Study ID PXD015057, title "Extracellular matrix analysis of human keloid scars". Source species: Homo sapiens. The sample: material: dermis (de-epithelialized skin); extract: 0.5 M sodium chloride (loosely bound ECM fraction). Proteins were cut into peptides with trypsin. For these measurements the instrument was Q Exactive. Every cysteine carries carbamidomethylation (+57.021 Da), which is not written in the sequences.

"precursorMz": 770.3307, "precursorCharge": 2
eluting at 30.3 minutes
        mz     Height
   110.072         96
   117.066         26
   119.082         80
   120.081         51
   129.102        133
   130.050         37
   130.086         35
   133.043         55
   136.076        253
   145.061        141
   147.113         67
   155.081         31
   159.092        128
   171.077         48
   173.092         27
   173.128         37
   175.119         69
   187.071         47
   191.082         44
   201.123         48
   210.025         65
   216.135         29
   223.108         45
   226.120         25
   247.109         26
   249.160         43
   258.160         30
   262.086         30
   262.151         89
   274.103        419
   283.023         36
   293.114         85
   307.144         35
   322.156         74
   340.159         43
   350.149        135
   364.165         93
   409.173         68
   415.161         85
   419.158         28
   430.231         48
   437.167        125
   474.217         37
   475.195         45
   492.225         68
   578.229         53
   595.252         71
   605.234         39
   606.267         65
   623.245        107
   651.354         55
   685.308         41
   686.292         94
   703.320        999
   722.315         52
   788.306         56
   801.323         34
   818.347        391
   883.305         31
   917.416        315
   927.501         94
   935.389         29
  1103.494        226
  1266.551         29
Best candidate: SGEYWVDPNQGCK
Certainty: near certain, 99%
Modified residues: only the fixed ones
Monoisotopic mass: 1538.6460 Da
Matched intensity: 76%
Cleavages seen: 11 of 12
Source protein: Collagen alpha-1(III) chain (COL3A1, P02461)
Residues: 1274-1286
Measured neutral mass: 1538.647 Da
Annotated peaks: 147.113 y1 +K | 307.144 y2 +C | 364.165 y3 +G | 492.225 y4 +Q | 606.267 y5 +N | 703.320 y6 +P | 818.347 y7 +D | 917.416 y8 +V | 1103.494 y9 +W | 1266.551 y10 +Y | 145.061 b2 +SG | 274.103 b3 +E | 437.167 b4 +Y | 623.245 b5 +W | 722.315 b6 +V | 129.102 y1-18 | 130.086 y1-17 | 474.217 y4-18 | 475.195 y4-17 | 686.292 y6-17 | 801.323 y7-17 | 419.158 b4-18 | 605.234 b5-18 | 117.066 a2 | 409.173 a4 | 595.252 a5 | 187.071 int GE | 293.114 int EY | 322.156 int YW-28 | 340.159 int PNQ | 350.149 int YW | 133.043 C(cam) immonium | 136.076 Y immonium | 159.092 W immonium